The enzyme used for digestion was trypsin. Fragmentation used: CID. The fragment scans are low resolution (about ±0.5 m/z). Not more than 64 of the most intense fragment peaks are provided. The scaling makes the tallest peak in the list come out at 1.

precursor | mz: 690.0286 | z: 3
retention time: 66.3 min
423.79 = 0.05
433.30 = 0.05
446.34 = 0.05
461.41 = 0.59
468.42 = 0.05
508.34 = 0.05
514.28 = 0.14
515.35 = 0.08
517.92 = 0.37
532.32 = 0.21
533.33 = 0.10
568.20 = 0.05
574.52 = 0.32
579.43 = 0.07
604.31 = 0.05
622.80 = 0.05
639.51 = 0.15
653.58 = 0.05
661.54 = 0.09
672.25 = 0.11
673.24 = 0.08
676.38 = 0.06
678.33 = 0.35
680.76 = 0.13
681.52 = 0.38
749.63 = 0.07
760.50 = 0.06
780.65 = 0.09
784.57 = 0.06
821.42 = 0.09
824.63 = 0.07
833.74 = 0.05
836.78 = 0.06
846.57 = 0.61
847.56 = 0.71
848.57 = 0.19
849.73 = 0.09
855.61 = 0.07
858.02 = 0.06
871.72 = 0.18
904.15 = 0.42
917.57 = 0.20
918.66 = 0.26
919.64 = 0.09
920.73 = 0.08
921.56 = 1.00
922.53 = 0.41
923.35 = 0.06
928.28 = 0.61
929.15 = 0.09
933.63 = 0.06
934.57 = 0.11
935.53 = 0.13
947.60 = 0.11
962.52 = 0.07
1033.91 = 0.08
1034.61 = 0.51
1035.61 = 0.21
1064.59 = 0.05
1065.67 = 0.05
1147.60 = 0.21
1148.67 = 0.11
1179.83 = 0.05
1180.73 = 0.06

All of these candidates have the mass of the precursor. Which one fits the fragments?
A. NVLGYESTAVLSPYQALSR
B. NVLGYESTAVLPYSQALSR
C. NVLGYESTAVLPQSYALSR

Answer B: NVLGYESTAVLPYSQALSR. Matching b and y ions: 12 for A, 14 for B and 12 for C.

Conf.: firm
Peak assignments: 446.34: y4, 661.54: y6, 824.63: y7, 921.56: y8, 461.41: y8++, 653.58: y12++, 871.72: y16++, 928.28: y17++, 676.38: b6, 935.53: b9, 468.42: b9++, 1147.60: b11, 847.56: b16++, 904.15: b17++, 947.60: b18++, 846.57: b8-H2O, 517.92: y9++ or b10++, 574.52: b11++ or y5, 1034.61: y9 or b10, 922.53: y8 isotope, 1148.67: b11 isotope